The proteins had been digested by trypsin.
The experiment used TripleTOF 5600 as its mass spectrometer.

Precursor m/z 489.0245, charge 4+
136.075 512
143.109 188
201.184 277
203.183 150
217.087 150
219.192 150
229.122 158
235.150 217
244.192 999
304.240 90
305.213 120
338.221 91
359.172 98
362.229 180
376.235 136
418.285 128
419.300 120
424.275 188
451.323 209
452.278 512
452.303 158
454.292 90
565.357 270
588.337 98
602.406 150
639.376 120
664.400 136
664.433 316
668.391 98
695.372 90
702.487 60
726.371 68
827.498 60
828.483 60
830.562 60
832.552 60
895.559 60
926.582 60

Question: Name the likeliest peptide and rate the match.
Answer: [iTRAQ8plex]-FLVYVANFDEK[iTRAQ8plex]
How sure: confident, 99%

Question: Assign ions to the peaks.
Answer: 452.278 (b1) | 136.075 (Y immonium) | 664.433 (b3) | 565.357 (b2) | 451.323 (y1) | 305.213 (cleaved tag) | 827.498 (b4) | 926.582 (b5)

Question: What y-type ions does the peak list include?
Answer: y1.

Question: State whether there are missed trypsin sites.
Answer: There are none.